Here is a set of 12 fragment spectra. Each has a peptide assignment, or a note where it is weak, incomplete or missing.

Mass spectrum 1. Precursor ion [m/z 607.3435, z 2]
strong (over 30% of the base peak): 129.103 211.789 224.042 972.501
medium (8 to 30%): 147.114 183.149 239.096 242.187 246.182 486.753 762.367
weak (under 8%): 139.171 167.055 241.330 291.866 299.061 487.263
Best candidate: KLPLNSEADVK
Reliability: very likely, 90%
Annotation:
* 129.103 = y1-H2O
* 972.501 = y9
* 246.182 = y2
* 486.753 = y9++
* 762.367 = y7
* 147.114 = y1
* 242.187 = b2

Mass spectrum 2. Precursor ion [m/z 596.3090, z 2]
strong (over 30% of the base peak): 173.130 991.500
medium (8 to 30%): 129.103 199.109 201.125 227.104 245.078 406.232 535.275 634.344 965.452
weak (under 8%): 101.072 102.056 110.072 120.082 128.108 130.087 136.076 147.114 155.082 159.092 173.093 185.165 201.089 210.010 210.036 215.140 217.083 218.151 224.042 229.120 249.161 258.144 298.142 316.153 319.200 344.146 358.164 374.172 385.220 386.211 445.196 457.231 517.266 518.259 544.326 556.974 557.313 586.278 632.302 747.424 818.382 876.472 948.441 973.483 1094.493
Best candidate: TVDEIVESTAK
Reliability: near certain, 99%
Annotation:
* 173.130 = a2
* 991.500 = y9
* 201.125 = b2
* 634.344 = y6
* 245.078 = internal DE
* 129.103 = y1-H2O
* 406.232 = y4
* 535.275 = y5
* 876.472 = y8
* 747.424 = y7
* 316.153 = b3
* 358.164 = internal DEI
* 147.114 = y1
* 319.200 = y3
* 130.087 = y1-NH3
* 173.093 = internal TA
* 102.056 = imm. E
* 218.151 = y2
* 445.196 = b4
* 155.082 = internal TA-H2O
* 217.083 = internal ES
* 457.231 = internal VDEI
* 298.142 = b3-H2O
* 973.483 = y9-H2O
* 344.146 = internal VDE
* 517.266 = y5-H2O
* 229.120 = internal VE

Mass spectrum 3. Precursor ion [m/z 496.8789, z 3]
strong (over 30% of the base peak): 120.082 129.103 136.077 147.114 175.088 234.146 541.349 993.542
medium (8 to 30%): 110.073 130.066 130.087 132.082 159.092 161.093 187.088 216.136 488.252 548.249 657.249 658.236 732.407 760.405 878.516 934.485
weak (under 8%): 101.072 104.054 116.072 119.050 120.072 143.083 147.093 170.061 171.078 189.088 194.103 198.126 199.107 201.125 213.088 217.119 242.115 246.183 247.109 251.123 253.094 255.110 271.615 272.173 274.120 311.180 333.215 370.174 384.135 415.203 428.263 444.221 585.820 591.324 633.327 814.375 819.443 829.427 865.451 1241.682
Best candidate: QYMHDYYTPDR
Reliability: very likely, 90%
Annotation:
* 136.077 = imm. Y
* 658.236 = b5-NH3
* 110.073 = imm. H
* 657.249 = b5-H2O
* 488.252 = y4
* 274.120 = b2-H2O
* 104.054 = imm. M
* 101.072 = a1
* 370.174 = y3-NH3
* 271.615 = b4-H2O++
* 194.103 = y3++
* 814.375 = y6

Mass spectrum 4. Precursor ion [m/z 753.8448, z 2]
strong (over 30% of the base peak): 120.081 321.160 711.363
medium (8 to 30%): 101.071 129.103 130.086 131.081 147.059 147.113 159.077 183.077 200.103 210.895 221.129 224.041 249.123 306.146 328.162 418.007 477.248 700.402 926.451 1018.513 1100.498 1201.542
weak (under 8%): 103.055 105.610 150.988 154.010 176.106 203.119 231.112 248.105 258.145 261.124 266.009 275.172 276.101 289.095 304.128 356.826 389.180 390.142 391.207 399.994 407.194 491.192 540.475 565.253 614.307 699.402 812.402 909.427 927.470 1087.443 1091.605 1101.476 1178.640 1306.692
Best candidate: SAFTC[+71.0371]NTPHGVC[+71.0371]K
Reliability: very likely, 90%
Annotation:
* 120.081 = imm. F
* 711.363 = y6
* 321.160 = y2
* 1201.542 = y10
* 477.248 = y4
* 129.103 = y1-H2O
* 131.081 = a2
* 1100.498 = y9
* 306.146 = b3
* 159.077 = b2
* 926.451 = y8
* 147.113 = y1
* 130.086 = y1-NH3
* 249.123 = internal FT
* 221.129 = internal FT-CO
* 614.307 = y5
* 391.207 = internal PHGV
* 812.402 = y7
* 276.101 = internal TC[+71.0371]
* 407.194 = b4
* 389.180 = b4-H2O
* 289.095 = internal C[+71.0371]N
* 491.192 = internal TC[+71.0371]NT
* 909.427 = y8-NH3
* 231.112 = internal FT-H2O
* 390.142 = internal TC[+71.0371]N
* 304.128 = y2-NH3
* 565.253 = internal PHGVC[+71.0371]
* 248.105 = internal TC[+71.0371]-CO

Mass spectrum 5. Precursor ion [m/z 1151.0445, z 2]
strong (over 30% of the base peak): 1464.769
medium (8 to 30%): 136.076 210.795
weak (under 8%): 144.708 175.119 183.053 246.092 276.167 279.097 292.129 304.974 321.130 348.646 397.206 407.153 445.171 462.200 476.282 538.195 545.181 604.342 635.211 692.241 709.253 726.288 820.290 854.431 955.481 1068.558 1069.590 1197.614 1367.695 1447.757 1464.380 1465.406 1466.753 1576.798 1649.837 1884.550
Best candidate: GAYDMNGQPGLELTSYQSLTR
Reliability: near certain, 99%
Annotation:
* 1464.769 = y13
* 136.076 = imm. Y
* 1068.558 = y9
* 1649.837 = y15
* 407.153 = b4
* 279.097 = internal YD
* 1197.614 = y10
* 276.167 = y2
* 820.290 = b8-NH3
* 955.481 = y8
* 854.431 = y7
* 1367.695 = y12
* 709.253 = b7
* 1447.757 = y13-NH3
* 692.241 = b7-NH3
* 175.119 = y1
* 635.211 = b6-NH3
* 476.282 = y4
* 246.092 = internal MN
* 538.195 = b5
* 604.342 = y5
* 397.206 = internal PGLE
* 292.129 = b3

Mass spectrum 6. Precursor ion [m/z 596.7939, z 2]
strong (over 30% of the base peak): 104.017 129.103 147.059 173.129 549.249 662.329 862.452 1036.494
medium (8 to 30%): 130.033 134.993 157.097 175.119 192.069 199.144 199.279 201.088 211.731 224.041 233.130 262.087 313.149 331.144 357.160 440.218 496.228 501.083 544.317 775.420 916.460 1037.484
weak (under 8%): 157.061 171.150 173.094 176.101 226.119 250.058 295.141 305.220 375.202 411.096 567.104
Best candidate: GVC[+71.0371]SILC[+71.0371]AER
Reliability: very likely, 90%
Annotation:
* 862.452 = y7
* 662.329 = y5
* 129.103 = a2
* 549.249 = y4
* 1036.494 = y8
* 775.420 = y6
* 175.119 = y1
* 157.097 = b2
* 201.088 = internal AE
* 262.087 = internal C[+71.0371]S
* 331.144 = b3
* 173.094 = internal AE-CO
* 375.202 = y3

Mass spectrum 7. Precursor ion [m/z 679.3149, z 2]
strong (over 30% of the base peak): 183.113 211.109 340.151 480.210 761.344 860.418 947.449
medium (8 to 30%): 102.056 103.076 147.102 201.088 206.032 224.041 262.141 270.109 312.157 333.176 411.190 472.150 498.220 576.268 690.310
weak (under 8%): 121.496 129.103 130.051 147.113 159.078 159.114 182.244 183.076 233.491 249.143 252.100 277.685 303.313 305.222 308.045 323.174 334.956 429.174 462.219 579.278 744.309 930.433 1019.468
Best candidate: (pyro)-QVEASVANNEADK
Reliability: near certain, 99%
Annotation:
* 761.344 = y7
* 340.151 = b3
* 480.210 = b5-H2O
* 211.109 = b2
* 947.449 = y9
* 183.113 = a2
* 860.418 = y8
* 411.190 = b4
* 201.088 = internal EA
* 690.310 = y6
* 102.056 = imm. E
* 498.220 = b5
* 333.176 = y3
* 576.268 = y5
* 262.141 = y2
* 312.157 = a3
* 579.278 = b6-H2O
* 147.113 = y1
* 462.219 = y4
* 930.433 = y9-NH3
* 744.309 = y7-NH3
* 129.103 = y1-H2O
* 429.174 = internal ANNE
* 183.076 = internal EA-H2O
* 159.078 = internal AS

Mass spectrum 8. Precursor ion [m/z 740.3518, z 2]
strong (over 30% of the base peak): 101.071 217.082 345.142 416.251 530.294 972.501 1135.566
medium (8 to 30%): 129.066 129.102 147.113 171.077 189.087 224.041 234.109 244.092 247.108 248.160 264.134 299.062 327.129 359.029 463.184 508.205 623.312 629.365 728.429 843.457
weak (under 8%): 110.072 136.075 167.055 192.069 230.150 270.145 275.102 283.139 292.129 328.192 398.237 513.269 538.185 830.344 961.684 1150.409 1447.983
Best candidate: TDQYEDVVNPATK
Reliability: near certain, 99%
Annotation:
* 416.251 = y4
* 101.071 = imm. Q
* 972.501 = y9
* 217.082 = b2
* 345.142 = b3
* 530.294 = y5
* 1135.566 = y10
* 248.160 = y2
* 843.457 = y8
* 629.365 = y6
* 129.102 = y1-H2O
* 244.092 = internal DQ
* 147.113 = y1
* 327.129 = b3-H2O
* 189.087 = a2
* 623.312 = y11-H2O++
* 728.429 = y7
* 508.205 = b4
* 264.134 = internal QY-CO
* 136.075 = imm. Y
* 513.269 = y5-NH3
* 283.139 = internal NPA
* 292.129 = internal QY
* 398.237 = y4-H2O
* 270.145 = internal PAT
* 230.150 = y2-H2O

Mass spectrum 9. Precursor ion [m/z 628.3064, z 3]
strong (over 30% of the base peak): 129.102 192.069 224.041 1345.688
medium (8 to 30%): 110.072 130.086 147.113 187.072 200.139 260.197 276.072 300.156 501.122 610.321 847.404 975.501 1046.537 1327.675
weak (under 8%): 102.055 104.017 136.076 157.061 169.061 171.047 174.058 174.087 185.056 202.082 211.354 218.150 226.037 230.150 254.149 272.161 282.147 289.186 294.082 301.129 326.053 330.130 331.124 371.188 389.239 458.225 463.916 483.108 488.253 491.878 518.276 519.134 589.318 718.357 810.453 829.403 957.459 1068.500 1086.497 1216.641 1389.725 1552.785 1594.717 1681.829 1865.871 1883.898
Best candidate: NSEYHALRHEVEEAAK
Reliability: very likely, 90%
Annotation:
* 129.102 = y1-H2O
* 147.113 = y1
* 130.086 = y1-NH3
* 200.139 = y2-H2O
* 110.072 = imm. H
* 102.055 = imm. E
* 202.082 = b2
* 174.087 = a2
* 1552.785 = y13
* 1389.725 = y12
* 331.124 = b3
* 289.186 = y3
* 218.150 = y2
* 136.076 = imm. Y
* 1681.829 = y14
* 1594.717 = b13
* 272.161 = y3-NH3
* 185.056 = b2-NH3

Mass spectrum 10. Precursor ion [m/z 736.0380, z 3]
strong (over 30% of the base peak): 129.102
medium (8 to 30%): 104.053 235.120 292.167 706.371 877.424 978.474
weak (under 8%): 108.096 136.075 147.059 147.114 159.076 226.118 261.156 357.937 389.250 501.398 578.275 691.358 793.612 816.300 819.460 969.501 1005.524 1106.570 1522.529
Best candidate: KYKPHGVC[+71.0371]LMTGEITSENK
Reliability: very likely, 90%
Annotation:
* 129.102 = y1-H2O
* 978.474 = y9
* 877.424 = y8
* 104.053 = imm. M
* 292.167 = b2
* 147.114 = y1
* 136.075 = imm. Y
* 578.275 = y5
* 261.156 = y2
* 691.358 = y6

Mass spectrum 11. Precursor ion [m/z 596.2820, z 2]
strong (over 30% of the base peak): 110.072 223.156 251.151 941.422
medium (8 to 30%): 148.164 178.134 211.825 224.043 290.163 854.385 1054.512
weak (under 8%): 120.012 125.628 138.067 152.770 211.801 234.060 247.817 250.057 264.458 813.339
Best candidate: HLSPSMNSYR
Reliability: very likely, 90%
Annotation:
* 941.422 = y8
* 251.151 = b2
* 223.156 = a2
* 110.072 = imm. H
* 854.385 = b8
* 1054.512 = y9

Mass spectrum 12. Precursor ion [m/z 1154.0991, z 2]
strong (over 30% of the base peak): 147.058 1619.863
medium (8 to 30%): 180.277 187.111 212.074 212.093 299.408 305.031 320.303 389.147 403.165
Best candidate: SVIC[+71.0371]DVPTLSDVYTINEVLR
Reliability: toss-up, 60%
Annotation:
* 1619.863 = y14
* 389.147 = internal C[+71.0371]DV
* 187.111 = b2
* 403.165 = internal IC[+71.0371]D

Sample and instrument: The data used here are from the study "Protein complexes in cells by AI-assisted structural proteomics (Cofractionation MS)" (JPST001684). The sample under study is from Bacillus subtilis subsp. subtilis str. 168. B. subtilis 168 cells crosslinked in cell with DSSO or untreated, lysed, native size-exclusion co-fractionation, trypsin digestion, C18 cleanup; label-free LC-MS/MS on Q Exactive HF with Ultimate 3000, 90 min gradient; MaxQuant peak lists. Enzyme: trypsin.